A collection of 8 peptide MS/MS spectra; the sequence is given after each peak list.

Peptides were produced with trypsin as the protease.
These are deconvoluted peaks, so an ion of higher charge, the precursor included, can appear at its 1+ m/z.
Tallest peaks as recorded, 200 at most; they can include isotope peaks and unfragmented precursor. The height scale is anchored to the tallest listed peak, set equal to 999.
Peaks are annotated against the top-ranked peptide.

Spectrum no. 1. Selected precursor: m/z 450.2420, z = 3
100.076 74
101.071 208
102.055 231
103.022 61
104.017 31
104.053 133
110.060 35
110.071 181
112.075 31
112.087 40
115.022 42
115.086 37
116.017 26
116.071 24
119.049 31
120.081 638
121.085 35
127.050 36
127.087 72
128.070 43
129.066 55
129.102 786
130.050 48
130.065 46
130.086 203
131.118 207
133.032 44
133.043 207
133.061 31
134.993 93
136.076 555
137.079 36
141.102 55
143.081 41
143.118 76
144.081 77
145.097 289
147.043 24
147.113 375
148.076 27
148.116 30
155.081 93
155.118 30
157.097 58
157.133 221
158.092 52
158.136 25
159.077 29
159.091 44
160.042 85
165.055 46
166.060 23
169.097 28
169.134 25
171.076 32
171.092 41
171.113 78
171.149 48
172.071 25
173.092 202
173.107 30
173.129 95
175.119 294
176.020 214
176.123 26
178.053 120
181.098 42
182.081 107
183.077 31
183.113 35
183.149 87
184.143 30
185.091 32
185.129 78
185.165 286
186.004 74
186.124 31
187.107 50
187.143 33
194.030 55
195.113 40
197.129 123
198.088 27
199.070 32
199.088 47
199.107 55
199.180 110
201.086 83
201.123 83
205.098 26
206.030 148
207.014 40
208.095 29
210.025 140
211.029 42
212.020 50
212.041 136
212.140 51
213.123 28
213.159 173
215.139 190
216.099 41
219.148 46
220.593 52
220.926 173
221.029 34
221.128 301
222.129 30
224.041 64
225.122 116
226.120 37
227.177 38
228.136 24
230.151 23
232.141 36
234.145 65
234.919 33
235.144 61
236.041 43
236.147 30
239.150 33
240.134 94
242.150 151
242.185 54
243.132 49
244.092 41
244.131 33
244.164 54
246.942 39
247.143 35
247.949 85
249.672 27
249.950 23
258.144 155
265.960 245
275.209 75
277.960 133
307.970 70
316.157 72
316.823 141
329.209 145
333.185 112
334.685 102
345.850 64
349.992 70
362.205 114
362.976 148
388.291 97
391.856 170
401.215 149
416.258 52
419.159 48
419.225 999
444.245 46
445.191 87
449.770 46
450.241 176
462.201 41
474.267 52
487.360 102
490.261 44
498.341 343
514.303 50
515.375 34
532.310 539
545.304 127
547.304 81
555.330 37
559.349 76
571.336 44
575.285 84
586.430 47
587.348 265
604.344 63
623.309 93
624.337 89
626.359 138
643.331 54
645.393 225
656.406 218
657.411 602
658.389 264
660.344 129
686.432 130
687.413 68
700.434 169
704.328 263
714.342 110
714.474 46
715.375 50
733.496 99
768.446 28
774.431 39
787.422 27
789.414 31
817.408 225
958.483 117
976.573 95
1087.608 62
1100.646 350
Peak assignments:
ion	m/z
y1	147.113
y3	362.205
y4	419.225
y5	532.310
y6	645.393
y7	774.431
b4	462.201
b5	575.285
b6	704.328
b7	817.408
y1-18	129.102
y1-17	130.086
y2-17	258.144
y3-17(2+)	173.092
y4-18	401.215
y5-18	514.303
a7	789.414
precursor(3+)	450.241
internal-KDSL	444.245
internal-DSLE	445.191
immonium Q	101.071
immonium E	102.055
immonium M	104.053
y1 M+1	148.116
Putative peptide: MKDSLELIGSQK, 99%

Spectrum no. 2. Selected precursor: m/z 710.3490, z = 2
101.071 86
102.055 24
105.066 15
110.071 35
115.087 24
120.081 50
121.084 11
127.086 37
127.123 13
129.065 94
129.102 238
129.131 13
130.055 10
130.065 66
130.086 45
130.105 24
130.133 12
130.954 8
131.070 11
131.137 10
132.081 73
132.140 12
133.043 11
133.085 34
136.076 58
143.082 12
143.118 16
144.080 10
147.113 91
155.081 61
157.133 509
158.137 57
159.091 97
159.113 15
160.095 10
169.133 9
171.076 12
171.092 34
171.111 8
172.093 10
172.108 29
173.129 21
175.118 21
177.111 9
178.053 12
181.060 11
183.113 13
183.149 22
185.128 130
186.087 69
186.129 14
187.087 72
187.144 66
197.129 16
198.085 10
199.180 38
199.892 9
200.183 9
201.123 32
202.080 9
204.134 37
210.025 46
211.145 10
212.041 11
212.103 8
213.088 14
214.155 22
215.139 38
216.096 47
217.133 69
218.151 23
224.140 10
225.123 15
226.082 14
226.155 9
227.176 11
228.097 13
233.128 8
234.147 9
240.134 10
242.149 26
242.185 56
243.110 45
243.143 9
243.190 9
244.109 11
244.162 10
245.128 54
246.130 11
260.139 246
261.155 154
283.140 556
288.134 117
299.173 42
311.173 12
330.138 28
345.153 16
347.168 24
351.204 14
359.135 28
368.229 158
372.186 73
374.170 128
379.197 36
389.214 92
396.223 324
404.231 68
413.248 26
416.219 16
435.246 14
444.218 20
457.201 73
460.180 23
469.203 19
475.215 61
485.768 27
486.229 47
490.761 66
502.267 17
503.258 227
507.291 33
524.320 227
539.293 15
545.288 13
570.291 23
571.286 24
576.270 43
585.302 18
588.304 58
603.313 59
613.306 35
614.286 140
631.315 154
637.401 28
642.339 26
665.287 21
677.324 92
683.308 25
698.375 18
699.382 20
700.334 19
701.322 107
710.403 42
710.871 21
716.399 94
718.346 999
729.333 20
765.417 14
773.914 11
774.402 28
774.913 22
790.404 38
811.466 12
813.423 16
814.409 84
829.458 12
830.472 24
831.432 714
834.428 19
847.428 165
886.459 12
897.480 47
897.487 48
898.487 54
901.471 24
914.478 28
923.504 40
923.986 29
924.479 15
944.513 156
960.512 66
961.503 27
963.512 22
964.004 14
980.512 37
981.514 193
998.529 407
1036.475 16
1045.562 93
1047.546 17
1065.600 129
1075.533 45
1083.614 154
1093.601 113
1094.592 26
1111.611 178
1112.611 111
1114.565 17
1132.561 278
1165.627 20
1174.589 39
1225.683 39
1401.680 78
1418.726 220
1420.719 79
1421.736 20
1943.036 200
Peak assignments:
ion	m/z
y1	147.113
y2	218.151
y3	404.231
y5	576.270
y6	677.324
y7	790.404
y8	847.428
y9	960.512
y10	1075.533
y11	1132.561
b2	288.134
b3	345.153
b4	460.180
y1-18	129.102
y1-17	130.086
y2-17	201.123
y11-18	1114.565
a2	260.139
immonium W	159.091
immonium W M+1	160.095
Putative peptide: TWGDLGLTGDWAK, 90%

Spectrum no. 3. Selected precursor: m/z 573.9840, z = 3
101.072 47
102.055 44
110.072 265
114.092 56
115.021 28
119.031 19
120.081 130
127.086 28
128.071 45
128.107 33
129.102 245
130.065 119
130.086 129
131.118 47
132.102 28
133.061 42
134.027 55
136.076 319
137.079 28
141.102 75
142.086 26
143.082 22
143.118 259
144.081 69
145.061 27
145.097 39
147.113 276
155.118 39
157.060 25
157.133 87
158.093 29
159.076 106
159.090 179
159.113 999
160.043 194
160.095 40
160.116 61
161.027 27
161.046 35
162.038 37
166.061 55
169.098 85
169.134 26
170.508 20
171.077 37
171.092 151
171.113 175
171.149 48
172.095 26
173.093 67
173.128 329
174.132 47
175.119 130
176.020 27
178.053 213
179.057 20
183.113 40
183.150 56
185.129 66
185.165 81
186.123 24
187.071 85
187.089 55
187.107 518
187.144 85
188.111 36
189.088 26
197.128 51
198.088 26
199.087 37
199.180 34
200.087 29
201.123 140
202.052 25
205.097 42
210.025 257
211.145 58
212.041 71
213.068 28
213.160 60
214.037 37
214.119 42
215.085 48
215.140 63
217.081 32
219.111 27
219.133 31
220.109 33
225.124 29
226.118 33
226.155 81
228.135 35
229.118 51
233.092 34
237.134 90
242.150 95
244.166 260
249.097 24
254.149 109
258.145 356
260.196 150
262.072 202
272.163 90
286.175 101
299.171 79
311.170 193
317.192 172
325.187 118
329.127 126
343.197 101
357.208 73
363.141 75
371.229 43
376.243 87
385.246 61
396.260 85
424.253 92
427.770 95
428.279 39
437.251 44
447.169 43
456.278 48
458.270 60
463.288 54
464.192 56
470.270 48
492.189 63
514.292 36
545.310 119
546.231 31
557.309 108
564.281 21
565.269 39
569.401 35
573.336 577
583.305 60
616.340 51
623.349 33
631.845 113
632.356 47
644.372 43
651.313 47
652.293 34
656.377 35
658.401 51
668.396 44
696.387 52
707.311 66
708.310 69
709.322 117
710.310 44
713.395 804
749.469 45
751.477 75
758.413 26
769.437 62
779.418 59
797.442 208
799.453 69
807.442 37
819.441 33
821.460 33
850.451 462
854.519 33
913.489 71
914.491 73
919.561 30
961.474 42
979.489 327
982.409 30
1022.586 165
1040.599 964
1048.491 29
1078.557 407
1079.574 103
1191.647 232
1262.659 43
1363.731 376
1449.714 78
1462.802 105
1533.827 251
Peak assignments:
ion	m/z
y1	175.119
y3	317.192
y5	545.310
y6	616.340
y7	713.395
y8	850.451
y9	979.489
y10	1078.557
y11	1191.647
y12(2+)	631.845
y13	1363.731
y14	1462.802
y15	1533.827
b2	187.107
b3	258.145
b4	357.208
y1-17	158.093
y9-18	961.474
y15-18(2+)	758.413
b2-18	169.098
a2	159.113
internal-TAI	286.175
internal-AVTA	343.197
internal-VAVT	371.229
internal-VTAI	385.246
immonium E	102.055
immonium H	110.072
a2 M+1	160.116
b2 M+1	188.111
Putative peptide: SVAVTAIVEHPALDAAR, 99%

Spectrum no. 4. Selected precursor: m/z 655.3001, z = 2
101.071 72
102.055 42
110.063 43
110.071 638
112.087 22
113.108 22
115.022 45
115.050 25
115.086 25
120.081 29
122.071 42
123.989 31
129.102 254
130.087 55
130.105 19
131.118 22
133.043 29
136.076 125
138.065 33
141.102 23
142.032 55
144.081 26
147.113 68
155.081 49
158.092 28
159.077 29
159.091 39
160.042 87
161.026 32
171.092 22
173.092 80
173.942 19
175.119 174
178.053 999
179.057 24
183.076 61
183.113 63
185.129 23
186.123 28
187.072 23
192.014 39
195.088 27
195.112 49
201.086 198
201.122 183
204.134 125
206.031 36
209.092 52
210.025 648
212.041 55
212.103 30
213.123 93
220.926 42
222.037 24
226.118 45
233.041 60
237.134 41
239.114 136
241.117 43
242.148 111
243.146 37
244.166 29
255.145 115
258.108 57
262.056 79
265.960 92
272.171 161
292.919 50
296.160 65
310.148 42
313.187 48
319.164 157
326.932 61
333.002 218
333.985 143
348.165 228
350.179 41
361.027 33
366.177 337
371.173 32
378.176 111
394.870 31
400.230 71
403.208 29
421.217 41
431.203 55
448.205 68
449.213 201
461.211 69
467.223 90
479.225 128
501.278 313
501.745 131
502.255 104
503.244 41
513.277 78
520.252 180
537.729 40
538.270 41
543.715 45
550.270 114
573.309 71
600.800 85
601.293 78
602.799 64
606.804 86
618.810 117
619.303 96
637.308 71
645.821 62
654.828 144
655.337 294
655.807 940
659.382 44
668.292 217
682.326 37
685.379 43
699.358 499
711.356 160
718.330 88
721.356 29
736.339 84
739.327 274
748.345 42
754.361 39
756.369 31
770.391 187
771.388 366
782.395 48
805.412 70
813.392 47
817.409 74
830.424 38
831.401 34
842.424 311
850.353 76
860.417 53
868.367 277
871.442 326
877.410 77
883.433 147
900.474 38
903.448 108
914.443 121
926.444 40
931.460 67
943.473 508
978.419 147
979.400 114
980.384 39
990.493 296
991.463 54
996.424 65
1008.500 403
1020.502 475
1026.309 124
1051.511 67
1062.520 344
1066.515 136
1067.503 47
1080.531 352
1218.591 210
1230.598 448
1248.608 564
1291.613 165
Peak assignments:
ion	m/z
y1	147.113
y2	204.134
y3	319.164
y4	448.205
y6	668.292
y7	739.327
y8	868.367
y9	996.424
b2	201.086
y1-18	129.102
y1-17	130.087
y2-18	186.123
y8-18	850.353
y9-18	978.419
y9-17	979.400
b2-18	183.076
b3-18	296.160
a1	102.055
a2	173.092
immonium Q	101.071
immonium Y	136.076
y1-18 M+1	130.105
Putative peptide: EALQEAGYEDGK, 90%

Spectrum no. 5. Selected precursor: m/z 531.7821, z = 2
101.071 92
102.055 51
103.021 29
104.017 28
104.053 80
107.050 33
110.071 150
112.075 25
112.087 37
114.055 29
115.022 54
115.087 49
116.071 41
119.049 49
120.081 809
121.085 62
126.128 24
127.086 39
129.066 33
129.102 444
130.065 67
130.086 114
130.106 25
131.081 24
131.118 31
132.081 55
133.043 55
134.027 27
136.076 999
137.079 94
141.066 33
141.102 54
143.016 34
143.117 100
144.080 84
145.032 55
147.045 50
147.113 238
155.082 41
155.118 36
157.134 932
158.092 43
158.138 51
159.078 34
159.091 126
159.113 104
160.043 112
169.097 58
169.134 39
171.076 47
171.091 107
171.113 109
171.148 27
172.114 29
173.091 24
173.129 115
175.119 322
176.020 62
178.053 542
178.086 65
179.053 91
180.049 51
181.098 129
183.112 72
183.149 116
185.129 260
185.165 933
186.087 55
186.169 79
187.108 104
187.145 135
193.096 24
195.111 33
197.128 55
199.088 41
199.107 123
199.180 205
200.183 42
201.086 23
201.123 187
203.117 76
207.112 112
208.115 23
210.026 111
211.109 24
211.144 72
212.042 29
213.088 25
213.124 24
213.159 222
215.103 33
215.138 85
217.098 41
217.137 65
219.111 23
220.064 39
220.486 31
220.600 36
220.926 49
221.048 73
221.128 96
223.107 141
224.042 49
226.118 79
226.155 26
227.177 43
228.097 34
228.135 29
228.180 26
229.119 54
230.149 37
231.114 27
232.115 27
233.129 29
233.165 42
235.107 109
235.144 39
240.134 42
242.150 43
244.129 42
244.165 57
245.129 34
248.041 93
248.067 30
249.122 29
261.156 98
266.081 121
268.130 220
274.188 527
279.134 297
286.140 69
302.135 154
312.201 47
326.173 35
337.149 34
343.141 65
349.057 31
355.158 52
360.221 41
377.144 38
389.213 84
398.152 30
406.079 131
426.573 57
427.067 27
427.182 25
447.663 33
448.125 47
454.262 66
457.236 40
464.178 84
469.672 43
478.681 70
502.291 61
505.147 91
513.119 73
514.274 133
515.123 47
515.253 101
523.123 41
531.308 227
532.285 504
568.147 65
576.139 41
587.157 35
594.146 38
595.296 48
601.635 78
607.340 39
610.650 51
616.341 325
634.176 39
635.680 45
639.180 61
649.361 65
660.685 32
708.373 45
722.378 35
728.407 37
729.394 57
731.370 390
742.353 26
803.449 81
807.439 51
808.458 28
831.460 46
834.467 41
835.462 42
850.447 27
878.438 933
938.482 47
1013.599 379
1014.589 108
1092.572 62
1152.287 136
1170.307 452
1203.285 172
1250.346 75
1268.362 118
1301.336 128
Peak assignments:
ion	m/z
y1	175.119
y2	274.188
y3	389.213
y5	616.341
y6	731.370
y7	878.438
b2	185.129
y1-17	158.092
a2	157.134
internal-FDN	377.144
immonium R-17	112.087
immonium F	120.081
immonium F M+1	121.085
a2 M+1	158.138
Putative peptide: AIFDNIDVR, 99%

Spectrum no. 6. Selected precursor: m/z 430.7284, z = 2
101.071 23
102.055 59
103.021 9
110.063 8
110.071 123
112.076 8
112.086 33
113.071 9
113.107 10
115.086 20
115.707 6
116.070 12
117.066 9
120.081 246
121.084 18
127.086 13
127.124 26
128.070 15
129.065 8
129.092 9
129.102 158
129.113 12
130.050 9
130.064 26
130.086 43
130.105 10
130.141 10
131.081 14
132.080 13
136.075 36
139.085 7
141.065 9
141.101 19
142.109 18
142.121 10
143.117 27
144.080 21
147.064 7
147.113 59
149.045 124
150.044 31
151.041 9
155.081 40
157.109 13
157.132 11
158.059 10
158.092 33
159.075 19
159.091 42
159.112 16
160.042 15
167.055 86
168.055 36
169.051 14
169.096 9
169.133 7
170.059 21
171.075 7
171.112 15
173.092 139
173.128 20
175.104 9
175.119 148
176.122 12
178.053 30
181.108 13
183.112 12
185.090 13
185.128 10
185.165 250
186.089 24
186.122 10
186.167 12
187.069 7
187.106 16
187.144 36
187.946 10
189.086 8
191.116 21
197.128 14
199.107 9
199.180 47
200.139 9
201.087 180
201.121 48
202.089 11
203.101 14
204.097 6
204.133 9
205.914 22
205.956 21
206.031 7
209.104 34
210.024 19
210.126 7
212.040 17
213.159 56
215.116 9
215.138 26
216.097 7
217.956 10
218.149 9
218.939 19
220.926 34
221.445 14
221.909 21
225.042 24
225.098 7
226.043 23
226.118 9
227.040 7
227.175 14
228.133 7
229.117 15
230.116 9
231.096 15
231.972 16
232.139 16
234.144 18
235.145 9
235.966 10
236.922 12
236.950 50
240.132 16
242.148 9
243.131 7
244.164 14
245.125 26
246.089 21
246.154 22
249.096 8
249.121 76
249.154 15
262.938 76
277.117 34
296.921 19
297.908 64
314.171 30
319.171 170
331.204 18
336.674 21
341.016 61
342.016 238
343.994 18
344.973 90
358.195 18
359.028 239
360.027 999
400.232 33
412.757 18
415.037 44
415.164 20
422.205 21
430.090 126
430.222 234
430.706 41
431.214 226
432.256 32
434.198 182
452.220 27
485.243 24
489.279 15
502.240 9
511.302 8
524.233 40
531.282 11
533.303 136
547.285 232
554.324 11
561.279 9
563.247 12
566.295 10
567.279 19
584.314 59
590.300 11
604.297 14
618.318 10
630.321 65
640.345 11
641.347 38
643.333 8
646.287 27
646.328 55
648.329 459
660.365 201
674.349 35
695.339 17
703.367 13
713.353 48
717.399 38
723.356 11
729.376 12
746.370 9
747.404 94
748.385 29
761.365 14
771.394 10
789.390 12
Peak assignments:
ion	m/z
y1	175.119
y3	319.171
y4	434.198
y5	547.285
y6	660.365
b2	201.087
b3	314.171
y1-18	157.109
y1-17	158.092
y2-17	245.125
y6-17	643.333
y7-18	771.394
a2	173.092
immonium E	102.055
immonium R-17	112.086
immonium R	129.113
y1 M+1	176.122
b2 M+1	202.089
Putative peptide: AEIIDGSR, 95%

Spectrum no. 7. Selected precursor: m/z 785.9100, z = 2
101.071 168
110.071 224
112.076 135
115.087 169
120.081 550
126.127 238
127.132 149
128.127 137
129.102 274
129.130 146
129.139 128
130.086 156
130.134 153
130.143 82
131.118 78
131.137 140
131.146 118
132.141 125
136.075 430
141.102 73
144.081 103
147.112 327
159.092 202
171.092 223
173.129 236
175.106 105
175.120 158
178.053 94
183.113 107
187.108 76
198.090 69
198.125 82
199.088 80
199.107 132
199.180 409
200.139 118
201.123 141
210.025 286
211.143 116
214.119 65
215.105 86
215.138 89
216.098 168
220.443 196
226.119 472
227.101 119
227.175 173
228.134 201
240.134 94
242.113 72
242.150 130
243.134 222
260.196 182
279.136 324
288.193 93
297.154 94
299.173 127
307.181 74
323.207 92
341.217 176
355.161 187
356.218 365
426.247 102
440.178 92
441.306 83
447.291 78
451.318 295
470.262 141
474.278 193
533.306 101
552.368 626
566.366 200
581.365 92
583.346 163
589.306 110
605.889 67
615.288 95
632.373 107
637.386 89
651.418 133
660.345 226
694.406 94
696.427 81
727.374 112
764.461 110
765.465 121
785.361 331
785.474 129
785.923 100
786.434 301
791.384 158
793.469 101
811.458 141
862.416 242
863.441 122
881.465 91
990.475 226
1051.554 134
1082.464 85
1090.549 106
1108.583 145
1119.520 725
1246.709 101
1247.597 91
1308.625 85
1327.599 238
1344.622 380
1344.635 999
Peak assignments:
ion	m/z
y1	175.120
y3	474.278
y4	589.306
y5	660.345
y6	791.384
y7	862.416
y8	990.475
y9	1119.520
y10	1247.597
y11	1344.635
b2	227.175
y10-18(2+)	615.288
y11-17	1327.599
a2	199.180
internal-PQE	355.161
immonium Q	101.071
immonium W	159.092
Putative peptide: ILPQEQAMADWLR, 90%

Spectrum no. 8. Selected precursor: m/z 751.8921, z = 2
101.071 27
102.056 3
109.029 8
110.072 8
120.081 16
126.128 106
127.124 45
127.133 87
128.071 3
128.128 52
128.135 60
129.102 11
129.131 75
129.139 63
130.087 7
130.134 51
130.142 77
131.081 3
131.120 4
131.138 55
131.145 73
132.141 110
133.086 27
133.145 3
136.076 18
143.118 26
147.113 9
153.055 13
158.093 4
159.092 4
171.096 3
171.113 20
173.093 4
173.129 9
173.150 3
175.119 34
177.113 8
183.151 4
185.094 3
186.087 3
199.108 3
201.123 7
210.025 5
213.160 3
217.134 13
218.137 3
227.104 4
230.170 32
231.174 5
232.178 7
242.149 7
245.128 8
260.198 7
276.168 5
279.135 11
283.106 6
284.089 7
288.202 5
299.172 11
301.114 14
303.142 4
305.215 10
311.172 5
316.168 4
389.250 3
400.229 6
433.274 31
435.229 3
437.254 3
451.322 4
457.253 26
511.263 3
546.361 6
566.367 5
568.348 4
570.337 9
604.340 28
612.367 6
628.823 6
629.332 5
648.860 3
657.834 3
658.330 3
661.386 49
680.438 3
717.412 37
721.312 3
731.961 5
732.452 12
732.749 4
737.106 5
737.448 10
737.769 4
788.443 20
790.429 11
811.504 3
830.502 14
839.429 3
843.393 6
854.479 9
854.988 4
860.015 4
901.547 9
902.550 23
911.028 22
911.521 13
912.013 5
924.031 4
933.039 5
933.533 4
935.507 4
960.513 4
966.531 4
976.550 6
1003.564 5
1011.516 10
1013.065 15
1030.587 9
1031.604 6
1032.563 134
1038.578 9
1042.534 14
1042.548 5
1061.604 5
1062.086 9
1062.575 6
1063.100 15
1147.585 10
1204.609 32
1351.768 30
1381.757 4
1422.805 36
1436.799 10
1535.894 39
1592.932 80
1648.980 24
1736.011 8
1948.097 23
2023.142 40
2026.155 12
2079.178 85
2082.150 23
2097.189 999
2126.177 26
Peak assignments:
ion	m/z
y1	175.119
y3	400.229
y4	457.253
y5	570.337
y6	717.412
y7	788.443
y8	935.507
y9	1032.563
y10	1147.585
y11	1204.609
b2	171.113
b3	299.172
y1-17	158.093
y12-18(2+)	657.834
a2	143.118
immonium Q	101.071
immonium F	120.081
y12-18(2+) M+1	658.330
Putative peptide: GLQGDPFAFLGPQR, 90%